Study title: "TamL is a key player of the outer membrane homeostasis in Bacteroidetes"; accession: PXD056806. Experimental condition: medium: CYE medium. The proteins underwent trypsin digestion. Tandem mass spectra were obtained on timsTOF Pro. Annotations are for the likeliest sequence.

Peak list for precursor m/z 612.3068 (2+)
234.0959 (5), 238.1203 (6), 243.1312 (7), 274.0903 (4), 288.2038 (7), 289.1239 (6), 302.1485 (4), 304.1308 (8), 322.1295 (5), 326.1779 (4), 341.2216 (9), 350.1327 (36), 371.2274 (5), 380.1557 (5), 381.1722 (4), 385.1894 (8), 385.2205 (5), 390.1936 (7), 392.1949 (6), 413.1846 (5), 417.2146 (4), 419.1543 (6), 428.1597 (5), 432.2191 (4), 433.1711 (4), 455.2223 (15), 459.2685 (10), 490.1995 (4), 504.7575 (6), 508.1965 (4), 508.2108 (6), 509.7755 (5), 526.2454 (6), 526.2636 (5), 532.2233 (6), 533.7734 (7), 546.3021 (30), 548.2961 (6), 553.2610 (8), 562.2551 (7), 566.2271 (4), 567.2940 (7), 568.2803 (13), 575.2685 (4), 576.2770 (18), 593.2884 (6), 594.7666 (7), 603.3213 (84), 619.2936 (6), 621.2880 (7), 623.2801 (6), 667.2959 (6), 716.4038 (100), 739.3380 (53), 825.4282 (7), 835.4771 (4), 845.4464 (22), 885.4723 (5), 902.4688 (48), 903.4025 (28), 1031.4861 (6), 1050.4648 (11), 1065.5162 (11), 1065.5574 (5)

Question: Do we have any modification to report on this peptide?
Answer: No modifications to list.

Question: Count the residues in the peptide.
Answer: 12 residues long.

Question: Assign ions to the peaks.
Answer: 288.2038: y(2), 304.1308: b(3)-H2O, 350.1327: int(YGE), 385.2205: y(3)-NH3, 459.2685: y(4), 490.1995: b(5)-H2O, 508.2108: b(5), 546.3021: y(5), 568.2803: y(11)-NH3++, 603.3213: y(6), 621.2880: b(6), 716.4038: y(7), 845.4464: y(8), 902.4688: y(9), 1031.4861: b(11)-H2O

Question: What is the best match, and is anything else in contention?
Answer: ASYGELGSGNIR
P(correct): 0.99

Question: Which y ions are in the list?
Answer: y2, y4, y5, y6, y7, y8 and y9.

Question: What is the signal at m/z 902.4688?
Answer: m/z 902.4688 corresponds to y(9), i.e. the last 9 residues (GELGSGNIR), charge 1+.

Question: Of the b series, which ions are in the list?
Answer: b5 and b6.